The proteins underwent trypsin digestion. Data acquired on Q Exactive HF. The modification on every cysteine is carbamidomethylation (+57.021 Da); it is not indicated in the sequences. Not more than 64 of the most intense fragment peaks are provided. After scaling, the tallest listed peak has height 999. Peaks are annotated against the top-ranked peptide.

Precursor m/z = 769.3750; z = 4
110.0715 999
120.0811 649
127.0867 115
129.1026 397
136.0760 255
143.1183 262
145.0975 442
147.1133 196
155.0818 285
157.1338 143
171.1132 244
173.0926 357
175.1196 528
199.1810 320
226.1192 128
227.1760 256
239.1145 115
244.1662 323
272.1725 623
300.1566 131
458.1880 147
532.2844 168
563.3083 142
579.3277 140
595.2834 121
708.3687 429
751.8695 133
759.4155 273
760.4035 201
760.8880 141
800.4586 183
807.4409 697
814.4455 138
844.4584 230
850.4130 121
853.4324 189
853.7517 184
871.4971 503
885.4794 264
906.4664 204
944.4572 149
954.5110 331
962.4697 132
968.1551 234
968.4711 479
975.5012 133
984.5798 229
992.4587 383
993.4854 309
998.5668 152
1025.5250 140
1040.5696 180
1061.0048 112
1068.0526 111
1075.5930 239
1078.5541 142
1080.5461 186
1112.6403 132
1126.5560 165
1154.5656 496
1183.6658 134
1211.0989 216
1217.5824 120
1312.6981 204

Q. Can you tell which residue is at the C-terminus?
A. Arginine, written R.

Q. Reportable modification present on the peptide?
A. No.

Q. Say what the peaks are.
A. 175.1196 is y1; 579.3277 is y4; 708.3687 is y5; 807.4409 is y6; 954.5110 is y7; 844.4584 is y13^2; 563.3083 is y13^3; 975.5012 is y15^2; 1154.5656 is y19^2; 1211.0989 is y20^2; 853.4324 is y21^3; 944.4572 is y24^3; 173.0926 is b2; 992.4587 is b19^2; 1061.0048 is b20^2; 155.0818 is b2-H2O; 226.1192 is b3-H2O; 145.0975 is a2; 143.1183 is int. LG-CO; 171.1132 is int. LG; 239.1145 is int. TH; 110.0715 is imm H; 120.0811 is imm F

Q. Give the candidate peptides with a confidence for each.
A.
  ATAGDTHLGGEDFDNRLVNHFVEEFKR - 99%

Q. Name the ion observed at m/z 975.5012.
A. Identity of m/z 975.5012: y15^2 - the last 15 residues (FDNRLVNHFVEEFKR), charge 2+.

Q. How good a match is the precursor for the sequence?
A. The m/z calculates to 769.3733, so the error is +2.2 ppm.

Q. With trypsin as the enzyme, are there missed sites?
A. The number of missed sites is 2: after R16 and K26.

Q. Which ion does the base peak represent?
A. The m/z 110.0715 peak is imm H, meaning the immonium ion of histidine.